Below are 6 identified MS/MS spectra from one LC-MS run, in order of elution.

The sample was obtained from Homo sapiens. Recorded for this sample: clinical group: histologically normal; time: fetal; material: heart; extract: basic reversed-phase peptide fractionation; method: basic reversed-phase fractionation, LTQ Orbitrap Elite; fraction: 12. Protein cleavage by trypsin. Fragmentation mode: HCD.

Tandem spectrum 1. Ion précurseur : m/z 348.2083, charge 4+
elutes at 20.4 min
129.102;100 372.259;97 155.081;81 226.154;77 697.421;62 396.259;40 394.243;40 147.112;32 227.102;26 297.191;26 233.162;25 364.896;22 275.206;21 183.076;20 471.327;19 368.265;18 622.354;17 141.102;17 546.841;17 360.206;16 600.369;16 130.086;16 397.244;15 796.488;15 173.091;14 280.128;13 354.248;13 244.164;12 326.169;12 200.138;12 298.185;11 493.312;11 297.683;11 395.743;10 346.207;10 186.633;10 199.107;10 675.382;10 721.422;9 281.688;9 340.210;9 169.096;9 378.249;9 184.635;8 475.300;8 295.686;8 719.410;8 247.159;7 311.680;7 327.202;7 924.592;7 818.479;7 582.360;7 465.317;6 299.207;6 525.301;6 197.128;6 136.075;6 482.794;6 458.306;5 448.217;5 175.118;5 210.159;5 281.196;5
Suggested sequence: EAPPAKVPEVPKK, probability 99%
Modified residues: none; Protein's organism: Homo sapiens; Order not fixed by the main ion series: E1-A2, P4-A5
What each peak is: y1-H2O at 129.102 | y1-NH3 at 130.086 | y1 at 147.112 | a2 at 173.091 | b2-H2O at 183.076 | y3++ at 186.633 | y2 at 275.206 | b3-H2O at 280.128 | int. PAK at 297.191 | y11++++ at 298.185 | int. AKV at 299.207 | int. VPE at 326.169 | y6-H2O++ at 340.210 | y3-H2O at 354.248 | y10+++ at 364.896 | y3 at 372.259 | int. PPAK at 394.243 | int. PAKV at 396.259 | y11+++ at 397.244 | b5-H2O at 448.217 | y4 at 471.327 | int. PPAKV at 493.312 | y10++ at 546.841 | y5-H2O at 582.360 | y5 at 600.369 | b12++ at 622.354 | b7-H2O at 675.382 | y6 at 697.421 | y7 at 796.488 | y8 at 924.592

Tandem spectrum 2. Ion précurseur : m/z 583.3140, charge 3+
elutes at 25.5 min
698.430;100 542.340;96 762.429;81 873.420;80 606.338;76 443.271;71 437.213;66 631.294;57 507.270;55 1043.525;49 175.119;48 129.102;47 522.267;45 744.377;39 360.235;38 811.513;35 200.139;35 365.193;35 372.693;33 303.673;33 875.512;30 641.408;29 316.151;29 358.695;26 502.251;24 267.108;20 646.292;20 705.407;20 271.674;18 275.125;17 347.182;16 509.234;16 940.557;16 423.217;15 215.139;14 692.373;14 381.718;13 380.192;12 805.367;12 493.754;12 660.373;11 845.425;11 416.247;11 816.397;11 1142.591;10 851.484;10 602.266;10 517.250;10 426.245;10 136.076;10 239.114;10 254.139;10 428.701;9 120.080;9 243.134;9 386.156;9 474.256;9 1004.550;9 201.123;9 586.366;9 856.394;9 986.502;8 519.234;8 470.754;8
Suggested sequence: NLHHELELGVVM(ox)GKR, probability 99%
Modified residues: oxidation on M12; Protein's organism: Homo sapiens; Order not fixed by the main ion series: N1-H3, G13-K14
What each peak is: y1 at 175.119 | a2 at 200.139 | int. EL-CO at 215.139 | int. HE-CO at 239.114 | int. EL at 243.134 | y4++ at 254.139 | int. HE at 267.108 | y5-CH4SO++ at 271.674 | int. HH at 275.125 | y5++ at 303.673 | b5++ at 316.151 | b3-H2O at 347.182 | y3 at 360.235 | b3 at 365.193 | b6++ at 372.693 | int. HEL at 380.192 | y7++ at 381.718 | b7-NH3++ at 428.701 | b7++ at 437.213 | y4-CH4SO at 443.271 | a4 at 474.256 | b8++ at 493.754 | b4 at 502.251 | y4 at 507.270 | int. HELE at 509.234 | int. LHHE at 517.250 | b9++ at 522.267 | y5-CH4SO at 542.340 | y5 at 606.338 | b5 at 631.294 | y6-CH4SO at 641.408 | y12-CH4SO++ at 660.373 | y12++ at 692.373 | y7-CH4SO at 698.430 | y6 at 705.407 | b6 at 744.377 | y7 at 762.429 | y8-CH4SO at 811.513 | a7 at 845.425 | b7-NH3 at 856.394 | b7 at 873.420 | y8 at 875.512 | y9-CH4SO at 940.557 | b8 at 986.502 | y9 at 1004.550 | b9 at 1043.525 | b10 at 1142.591

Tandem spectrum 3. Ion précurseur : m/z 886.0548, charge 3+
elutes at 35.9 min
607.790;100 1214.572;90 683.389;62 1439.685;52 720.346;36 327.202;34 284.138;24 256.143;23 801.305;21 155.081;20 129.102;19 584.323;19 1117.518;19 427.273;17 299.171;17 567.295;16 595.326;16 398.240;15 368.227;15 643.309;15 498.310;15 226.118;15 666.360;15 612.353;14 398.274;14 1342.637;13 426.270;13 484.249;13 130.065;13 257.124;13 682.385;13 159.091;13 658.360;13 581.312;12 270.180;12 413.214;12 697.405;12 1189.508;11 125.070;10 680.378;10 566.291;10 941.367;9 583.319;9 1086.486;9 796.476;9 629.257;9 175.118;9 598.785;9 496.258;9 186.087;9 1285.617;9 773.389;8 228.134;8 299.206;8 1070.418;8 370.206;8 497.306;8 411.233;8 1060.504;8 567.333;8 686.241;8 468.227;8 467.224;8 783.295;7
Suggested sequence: PWTEDGDWTEPGAPGGTEDRPSGGGK, probability 90%
Modified residues: none; Protein's organism: Homo sapiens; Order not fixed by the main ion series: P1-W2, T3-D5, G6-D7, W8-E10, G16-E18, R20-K26
What each peak is: y1-H2O at 129.102 | int. PG at 155.081 | imm(W) at 159.091 | int. PGA at 226.118 | a2 at 256.143 | b2 at 284.138 | y6-H2O at 484.249 | y13-H2O++ at 598.785 | y13++ at 607.790 | b5 at 629.257 | y14++ at 643.309 | y7 at 658.360 | y16++ at 720.346 | y8 at 773.389 | b7-H2O at 783.295 | b7 at 801.305 | y11 at 1060.504 | b9-H2O at 1070.418 | y12 at 1117.518 | b23-H2O++ at 1189.508 | y13 at 1214.572 | y14 at 1285.617 | y15 at 1342.637 | y16 at 1439.685

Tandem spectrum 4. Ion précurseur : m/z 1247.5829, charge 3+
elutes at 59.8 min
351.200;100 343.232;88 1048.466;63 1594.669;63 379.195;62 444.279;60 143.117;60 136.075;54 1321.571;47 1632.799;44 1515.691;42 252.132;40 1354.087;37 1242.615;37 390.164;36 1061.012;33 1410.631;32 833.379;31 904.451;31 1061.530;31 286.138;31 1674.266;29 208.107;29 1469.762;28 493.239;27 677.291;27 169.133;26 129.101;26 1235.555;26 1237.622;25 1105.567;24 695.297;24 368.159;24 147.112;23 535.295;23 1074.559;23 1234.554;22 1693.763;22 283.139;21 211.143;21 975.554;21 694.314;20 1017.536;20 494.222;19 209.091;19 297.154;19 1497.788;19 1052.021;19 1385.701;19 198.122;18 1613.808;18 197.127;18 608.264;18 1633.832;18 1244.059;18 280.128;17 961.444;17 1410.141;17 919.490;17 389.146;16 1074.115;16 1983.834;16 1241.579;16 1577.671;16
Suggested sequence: QPAVDGGSPILGYFIDKC(cam)EVGTDSWSQC(cam)NDTPVK, probability 90%
Modified residues: carbamidomethylation on C18 and carbamidomethylation on C28; Protein's organism: Homo sapiens; Order not fixed by the main ion series: Q1-A3, V4-I10, L11-V20, G21-D23, C28-D30, P32-V33
What each peak is: y1-H2O at 129.101 | imm(Y) at 136.075 | y1 at 147.112 | int. PV-CO at 169.133 | int. PV at 197.127 | a2 at 198.122 | b2-H2O at 208.107 | b2-NH3 at 209.091 | int. PI at 211.143 | b3-NH3 at 280.128 | int. AVD at 286.138 | b3 at 297.154 | y3 at 343.232 | int. GYF at 368.159 | b4-NH3 at 379.195 | int. C(cam)EV at 389.146 | y4 at 444.279 | b5-H2O at 493.239 | b5-NH3 at 494.222 | b7-NH3 at 608.264 | b8-H2O at 694.314 | b8-NH3 at 695.297 | y7 at 833.379 | b10-H2O at 904.451 | y8 at 961.444 | b11-H2O at 1017.536 | y9 at 1048.466 | b12-H2O at 1074.559 | y10 at 1234.554 | y10 iso1 at 1235.555 | b13-H2O at 1237.622 | p-H2O+++ at 1241.579 | y11 at 1321.571 | y24++ at 1410.141 | y24++ iso1 at 1410.631 | y14 at 1594.669

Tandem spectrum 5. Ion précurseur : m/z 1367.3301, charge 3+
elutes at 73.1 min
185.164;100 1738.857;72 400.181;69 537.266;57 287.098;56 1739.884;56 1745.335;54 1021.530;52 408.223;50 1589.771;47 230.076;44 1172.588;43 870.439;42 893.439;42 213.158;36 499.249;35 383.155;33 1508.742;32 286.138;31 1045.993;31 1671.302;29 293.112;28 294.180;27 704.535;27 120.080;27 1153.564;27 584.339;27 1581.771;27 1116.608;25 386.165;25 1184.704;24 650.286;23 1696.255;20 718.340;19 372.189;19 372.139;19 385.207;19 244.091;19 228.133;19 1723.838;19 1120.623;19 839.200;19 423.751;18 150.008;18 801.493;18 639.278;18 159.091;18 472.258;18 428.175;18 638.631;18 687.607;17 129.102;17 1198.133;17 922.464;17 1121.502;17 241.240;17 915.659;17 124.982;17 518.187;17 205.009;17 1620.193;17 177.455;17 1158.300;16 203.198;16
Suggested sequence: VINDGLFYYEQDLWAEKFEPEYSQIKQEVENFK picked at isotope +1, probability 90%
Modified residues: none; Protein's organism: Homo sapiens; Order not fixed by the main ion series: V1-I2, N3-G5, L6-Y8, Y9-E19, P20-I25, Q27-V29, F32-K33
What each peak is: imm(F) at 120.080 | y1-H2O at 129.102 | imm(W) at 159.091 | a2 at 185.164 | b2 at 213.158 | int. DGL at 286.138 | int. NDG at 287.098 | y2 at 294.180 | int. INDG at 400.181 | y3 at 408.223 | b5 at 499.249 | y4 at 537.266 | int. PEYSQI at 718.340 | y7 at 893.439 | b8 at 922.464 | y8 at 1021.530 | y9-H2O at 1116.608 | y14 at 1738.857

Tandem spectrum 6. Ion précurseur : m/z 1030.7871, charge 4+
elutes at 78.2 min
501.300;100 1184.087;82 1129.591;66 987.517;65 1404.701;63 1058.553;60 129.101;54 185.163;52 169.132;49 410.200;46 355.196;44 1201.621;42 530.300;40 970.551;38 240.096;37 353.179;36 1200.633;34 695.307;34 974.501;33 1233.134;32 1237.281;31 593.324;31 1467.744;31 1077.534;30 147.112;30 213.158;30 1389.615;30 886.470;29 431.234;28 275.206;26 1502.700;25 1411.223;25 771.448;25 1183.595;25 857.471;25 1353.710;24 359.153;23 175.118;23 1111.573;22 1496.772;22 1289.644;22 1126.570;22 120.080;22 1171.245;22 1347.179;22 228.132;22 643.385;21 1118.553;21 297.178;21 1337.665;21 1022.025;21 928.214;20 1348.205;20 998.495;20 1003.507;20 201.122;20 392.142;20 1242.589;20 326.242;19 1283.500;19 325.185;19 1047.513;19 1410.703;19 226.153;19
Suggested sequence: VILDNEEQRELQKLEEGEVNVLDNLAAATDQLVQQR, probability 90%
Modified residues: none; Protein's organism: Homo sapiens; Order not fixed by the main ion series: V1-I2, D4-Q12, K13-V19, L22-D23, N24-L25
What each peak is: y1 at 175.118 | a2 at 185.163 | b2 at 213.158 | b3 at 326.242 | int. AATD at 359.153 | y3 at 431.234 | y4 at 530.300 | y5 at 643.385 | y6 at 771.448 | y7 at 886.470 | y8 at 987.517 | b17-H2O++ at 1003.507 | y9 at 1058.553 | y10-H2O at 1111.573 | b19++ at 1126.570 | y10 at 1129.591 | b20++ at 1183.595 | y11 at 1200.633 | b21++ at 1233.134 | b23++ at 1347.179 | b12 at 1467.744